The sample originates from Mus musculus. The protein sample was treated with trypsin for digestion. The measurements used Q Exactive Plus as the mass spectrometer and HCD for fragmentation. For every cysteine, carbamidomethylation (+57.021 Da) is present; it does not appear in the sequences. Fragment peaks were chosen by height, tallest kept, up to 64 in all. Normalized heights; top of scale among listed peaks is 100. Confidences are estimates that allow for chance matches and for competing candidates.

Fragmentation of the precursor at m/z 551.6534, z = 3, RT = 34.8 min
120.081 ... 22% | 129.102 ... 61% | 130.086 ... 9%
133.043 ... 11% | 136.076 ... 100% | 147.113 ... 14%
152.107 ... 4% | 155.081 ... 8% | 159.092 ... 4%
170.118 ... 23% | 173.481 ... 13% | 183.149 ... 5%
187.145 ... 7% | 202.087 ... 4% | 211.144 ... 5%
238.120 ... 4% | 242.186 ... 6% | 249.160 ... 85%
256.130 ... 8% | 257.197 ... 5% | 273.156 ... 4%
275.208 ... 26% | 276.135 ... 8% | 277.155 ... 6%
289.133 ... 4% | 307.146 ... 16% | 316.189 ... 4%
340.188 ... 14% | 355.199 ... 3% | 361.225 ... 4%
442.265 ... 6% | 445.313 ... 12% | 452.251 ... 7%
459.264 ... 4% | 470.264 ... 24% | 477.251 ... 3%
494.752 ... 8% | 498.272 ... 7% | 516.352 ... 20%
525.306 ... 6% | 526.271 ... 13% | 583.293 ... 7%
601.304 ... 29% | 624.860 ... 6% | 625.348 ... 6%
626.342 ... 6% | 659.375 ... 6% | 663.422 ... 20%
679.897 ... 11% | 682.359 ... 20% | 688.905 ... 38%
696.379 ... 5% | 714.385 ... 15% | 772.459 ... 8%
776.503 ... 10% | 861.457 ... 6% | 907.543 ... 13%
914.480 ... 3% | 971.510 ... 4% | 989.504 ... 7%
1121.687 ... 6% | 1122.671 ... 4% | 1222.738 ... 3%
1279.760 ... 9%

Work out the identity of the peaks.
120.08: immonium F; 129.10: y1-H2O; 130.09: y1-NH3; 136.08: immonium Y; 147.11: y1; 155.08: internal PG; 183.15: internal IP-CO; 211.14: internal IP; 238.12: internal PGT-H2O; 242.19: internal IK; 249.16: a2; 256.13: internal PGT; 257.20: y2-H2O; 275.21: y2; 276.14: internal FAG; 277.16: b2; 316.19: internal TK[hydroxyisobutyryl]; 445.31: y4; 459.26: internal K[hydroxyisobutyryl]MI; 470.26: internal PGTK[hydroxyisobutyryl]; 516.35: y5; 601.30: internal PGTK[hydroxyisobutyryl]M; 663.42: y6; 679.90: y12-H2O 2+; 688.91: y12 2+; 714.39: internal PGTK[hydroxyisobutyryl]MI; 776.50: y7; 907.54: y8; 1121.69: y9; 1222.74: y10; 1279.76: y11

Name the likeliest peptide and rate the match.
YIPGTK[hydroxyisobutyryl]MIFAGIKK
Chance of being right: 0.90

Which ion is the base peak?
m/z 136.076 is labelled immonium Y, which refers to the immonium ion of tyrosine.

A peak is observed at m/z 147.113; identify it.
m/z 147.113 is y1: the last residue (K), charge 1+.

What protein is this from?
Cytochrome c, testis-specific (Cyct, P00015), residues 75 to 88 (other genes whose proteins hold it: 3).